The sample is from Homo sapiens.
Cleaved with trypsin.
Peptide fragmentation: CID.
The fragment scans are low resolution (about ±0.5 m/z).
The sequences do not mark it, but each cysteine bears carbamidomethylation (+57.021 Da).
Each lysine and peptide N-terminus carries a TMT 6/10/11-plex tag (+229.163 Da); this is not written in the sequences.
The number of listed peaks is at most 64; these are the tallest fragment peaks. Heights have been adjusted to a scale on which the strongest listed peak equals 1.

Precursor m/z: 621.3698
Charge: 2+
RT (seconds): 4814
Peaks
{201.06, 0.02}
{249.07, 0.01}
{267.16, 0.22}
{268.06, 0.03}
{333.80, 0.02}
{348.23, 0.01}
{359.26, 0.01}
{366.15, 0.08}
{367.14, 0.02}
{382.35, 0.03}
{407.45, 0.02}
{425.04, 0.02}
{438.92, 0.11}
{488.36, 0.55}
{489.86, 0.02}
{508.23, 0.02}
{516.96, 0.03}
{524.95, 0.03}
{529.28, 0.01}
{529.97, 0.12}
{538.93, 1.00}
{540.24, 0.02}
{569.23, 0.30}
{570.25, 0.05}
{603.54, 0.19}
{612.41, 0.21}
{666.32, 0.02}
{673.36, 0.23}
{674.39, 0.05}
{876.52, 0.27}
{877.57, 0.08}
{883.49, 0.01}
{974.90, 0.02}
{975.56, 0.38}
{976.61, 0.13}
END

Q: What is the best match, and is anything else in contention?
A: EPLPPIVTF
ID confidence: very high, 99%

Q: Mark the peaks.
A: y2 267.16; y3 366.15; y6 673.36; b3 569.23; b6 876.52; b7 975.56; precursor-H2O^2 612.41; y3+i 367.14; b3+i 570.25; y6+i 674.39; b6+i 877.57; b7+i 976.61

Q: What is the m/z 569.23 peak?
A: For m/z 569.23, the assignment is b3: the first 3 residues (EPL), charge 1+.

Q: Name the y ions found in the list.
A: y2, y3 and y6.

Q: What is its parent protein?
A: Neurogenic locus notch homolog protein 2 (NOTCH2, Q04721), residues 2299 to 2307.